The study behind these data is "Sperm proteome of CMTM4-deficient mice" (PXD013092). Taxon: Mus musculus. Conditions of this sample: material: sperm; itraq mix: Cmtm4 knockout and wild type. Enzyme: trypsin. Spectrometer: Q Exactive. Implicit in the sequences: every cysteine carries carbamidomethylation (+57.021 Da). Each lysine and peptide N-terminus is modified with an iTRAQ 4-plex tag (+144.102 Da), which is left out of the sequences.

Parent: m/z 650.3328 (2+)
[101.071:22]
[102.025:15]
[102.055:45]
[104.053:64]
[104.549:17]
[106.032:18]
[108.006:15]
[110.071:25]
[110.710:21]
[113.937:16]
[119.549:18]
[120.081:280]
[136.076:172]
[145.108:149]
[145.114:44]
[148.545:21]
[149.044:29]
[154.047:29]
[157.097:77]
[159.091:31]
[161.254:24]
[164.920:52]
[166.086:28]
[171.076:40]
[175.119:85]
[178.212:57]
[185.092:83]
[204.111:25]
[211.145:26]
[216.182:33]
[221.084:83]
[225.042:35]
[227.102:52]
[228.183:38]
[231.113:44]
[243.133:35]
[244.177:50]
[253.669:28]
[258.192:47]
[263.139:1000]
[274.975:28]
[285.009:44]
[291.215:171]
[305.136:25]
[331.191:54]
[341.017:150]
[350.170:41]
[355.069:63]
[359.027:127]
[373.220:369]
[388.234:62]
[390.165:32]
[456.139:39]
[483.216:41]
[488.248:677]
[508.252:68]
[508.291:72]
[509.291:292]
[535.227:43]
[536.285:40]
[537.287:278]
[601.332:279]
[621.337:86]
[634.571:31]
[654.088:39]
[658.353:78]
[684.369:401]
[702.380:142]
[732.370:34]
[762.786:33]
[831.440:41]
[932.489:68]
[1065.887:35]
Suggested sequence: VEDLTFTSPF
Conf.: 99%
Molecular formula: C58[13C]3H90N11[15N]O19 | Calculated monoisotopic mass: 1298.6516 Da | Precursor error: -0.4 ppm | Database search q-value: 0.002 | Organism: Mus musculus | Neutral mass: 1298.651 Da | Cleavage: one end was not made by the enzyme
Labelled peaks:
imm E	102.055
imm F	120.081
intact tag	145.108
int. SP-CO	157.097
y1	166.086
int. SP	185.092
a1	216.182
b1	244.177
y2	263.139
y3	350.170
b2	373.220
b3	488.248
b4	601.332
b5-H2O	684.369
b5	702.380
b6-H2O	831.440
b7-H2O	932.489